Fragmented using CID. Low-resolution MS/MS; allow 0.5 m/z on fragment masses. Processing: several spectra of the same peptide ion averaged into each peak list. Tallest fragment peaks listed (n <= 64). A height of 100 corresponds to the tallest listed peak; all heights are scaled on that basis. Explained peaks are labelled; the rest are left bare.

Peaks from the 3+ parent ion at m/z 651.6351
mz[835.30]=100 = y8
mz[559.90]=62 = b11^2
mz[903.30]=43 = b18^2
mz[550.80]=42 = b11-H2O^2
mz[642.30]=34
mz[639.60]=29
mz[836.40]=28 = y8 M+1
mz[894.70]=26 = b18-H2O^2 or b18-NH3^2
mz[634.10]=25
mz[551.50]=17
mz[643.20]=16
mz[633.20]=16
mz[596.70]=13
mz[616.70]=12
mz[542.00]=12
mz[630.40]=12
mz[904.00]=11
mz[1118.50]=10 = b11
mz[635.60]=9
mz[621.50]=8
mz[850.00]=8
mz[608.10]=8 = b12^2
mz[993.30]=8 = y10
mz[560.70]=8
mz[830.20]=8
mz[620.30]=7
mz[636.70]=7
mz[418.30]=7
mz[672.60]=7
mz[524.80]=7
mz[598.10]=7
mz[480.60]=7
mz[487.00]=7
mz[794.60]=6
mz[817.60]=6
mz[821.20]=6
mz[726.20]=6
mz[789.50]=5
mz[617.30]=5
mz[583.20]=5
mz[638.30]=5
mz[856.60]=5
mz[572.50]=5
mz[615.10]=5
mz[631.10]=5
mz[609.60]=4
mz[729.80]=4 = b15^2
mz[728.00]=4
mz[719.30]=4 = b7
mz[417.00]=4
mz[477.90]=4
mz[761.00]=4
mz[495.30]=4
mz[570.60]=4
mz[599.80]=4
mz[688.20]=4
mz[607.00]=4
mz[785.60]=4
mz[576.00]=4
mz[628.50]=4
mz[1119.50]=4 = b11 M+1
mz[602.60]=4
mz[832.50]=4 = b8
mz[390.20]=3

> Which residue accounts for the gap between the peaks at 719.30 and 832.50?
The gap is 113.20, which matches leucine or isoleucine (L/I), residue mass 113.08.

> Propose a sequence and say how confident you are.
KGASVEFLQSAPGADEAM(ox)E
Estimated probability: 99%

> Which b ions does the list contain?
b7, b8, b11, b12, b15 and b18.